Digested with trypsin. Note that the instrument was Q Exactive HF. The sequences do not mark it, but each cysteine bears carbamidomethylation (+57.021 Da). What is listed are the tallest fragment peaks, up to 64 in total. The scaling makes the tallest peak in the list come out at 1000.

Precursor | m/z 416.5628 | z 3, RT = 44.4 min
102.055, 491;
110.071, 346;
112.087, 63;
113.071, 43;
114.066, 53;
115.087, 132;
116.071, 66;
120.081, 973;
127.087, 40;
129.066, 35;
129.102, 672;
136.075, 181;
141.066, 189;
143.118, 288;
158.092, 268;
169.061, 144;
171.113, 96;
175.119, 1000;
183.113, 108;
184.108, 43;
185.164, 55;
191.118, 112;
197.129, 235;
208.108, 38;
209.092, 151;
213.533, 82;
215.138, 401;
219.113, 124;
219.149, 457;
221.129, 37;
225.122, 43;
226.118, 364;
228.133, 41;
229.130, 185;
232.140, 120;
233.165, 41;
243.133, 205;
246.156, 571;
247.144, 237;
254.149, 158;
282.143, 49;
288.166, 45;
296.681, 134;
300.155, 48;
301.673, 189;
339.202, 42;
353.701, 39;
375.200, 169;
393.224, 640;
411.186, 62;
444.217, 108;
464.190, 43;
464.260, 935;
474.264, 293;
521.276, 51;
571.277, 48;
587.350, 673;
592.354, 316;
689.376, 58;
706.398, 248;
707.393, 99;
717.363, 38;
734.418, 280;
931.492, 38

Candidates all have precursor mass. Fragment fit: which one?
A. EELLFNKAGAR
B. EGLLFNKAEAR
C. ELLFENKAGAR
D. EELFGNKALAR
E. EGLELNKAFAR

E, EGLELNKAFAR.

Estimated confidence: 0.99
Peak identities: 175.119: y1+, 246.156: y2+, 393.224: y3+, 464.260: y4+, 592.354: y5+, 296.681: y5++, 706.398: y6+, 353.701: y6++, 300.155: b3+, 158.092: y1-NH3+, 229.130: y2-NH3+, 288.166: y5-NH3++, 689.376: y6-NH3+, 931.492: y8-NH3+, 169.061: b2-H2O+, 282.143: b3-H2O+, 411.186: b4-H2O+, 102.055: a1+, 143.118: internal-GL-CO, 171.113: internal-GL, 191.118: internal-AF-CO, 215.138: internal-LE-CO, 219.113: internal-AF, 225.122: internal-LE-H2O, 228.133: internal-LN, 243.133: internal-LE, 112.087: imm(R-NH3), 120.081: imm(F)